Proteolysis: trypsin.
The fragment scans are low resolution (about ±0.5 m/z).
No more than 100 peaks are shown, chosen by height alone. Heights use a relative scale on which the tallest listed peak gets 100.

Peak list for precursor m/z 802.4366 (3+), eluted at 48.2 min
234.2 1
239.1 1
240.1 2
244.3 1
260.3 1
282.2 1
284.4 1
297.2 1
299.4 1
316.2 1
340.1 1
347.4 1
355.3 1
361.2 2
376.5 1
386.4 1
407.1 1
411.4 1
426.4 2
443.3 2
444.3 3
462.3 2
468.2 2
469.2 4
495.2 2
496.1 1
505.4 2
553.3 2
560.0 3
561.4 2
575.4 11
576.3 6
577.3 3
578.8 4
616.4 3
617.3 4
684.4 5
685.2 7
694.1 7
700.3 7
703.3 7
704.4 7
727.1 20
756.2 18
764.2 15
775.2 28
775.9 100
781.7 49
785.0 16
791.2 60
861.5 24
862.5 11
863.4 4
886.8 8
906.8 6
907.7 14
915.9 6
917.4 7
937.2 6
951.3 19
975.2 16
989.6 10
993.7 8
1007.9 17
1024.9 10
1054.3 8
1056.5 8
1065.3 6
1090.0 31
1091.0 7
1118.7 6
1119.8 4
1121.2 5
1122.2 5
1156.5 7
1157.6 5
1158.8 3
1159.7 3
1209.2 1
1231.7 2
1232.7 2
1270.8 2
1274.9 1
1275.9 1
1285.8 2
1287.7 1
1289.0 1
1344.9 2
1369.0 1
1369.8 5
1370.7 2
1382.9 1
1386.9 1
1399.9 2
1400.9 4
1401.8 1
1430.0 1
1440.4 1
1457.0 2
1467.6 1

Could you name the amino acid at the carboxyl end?
K, that is, lysine.

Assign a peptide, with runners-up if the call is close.
QVASM(ox)TKPTTIIEKNGDTITIK
Confidence in the match: almost certain, 99%
Alternatives: nothing close

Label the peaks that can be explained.
y3: 361.2
y10^2: 560.0
y5: 575.4
b6-NH3: 617.3
y20^3: 727.1
y8: 861.5
y8 13C: 862.5
y16^2: 886.8
y17^2: 937.2
y9: 989.6
y19^2: 1054.3
y20^2: 1090.0
y10: 1118.7
y10 13C: 1119.8
b21-H2O^2: 1121.2

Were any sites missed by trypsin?
Count: 1. Location: after K14.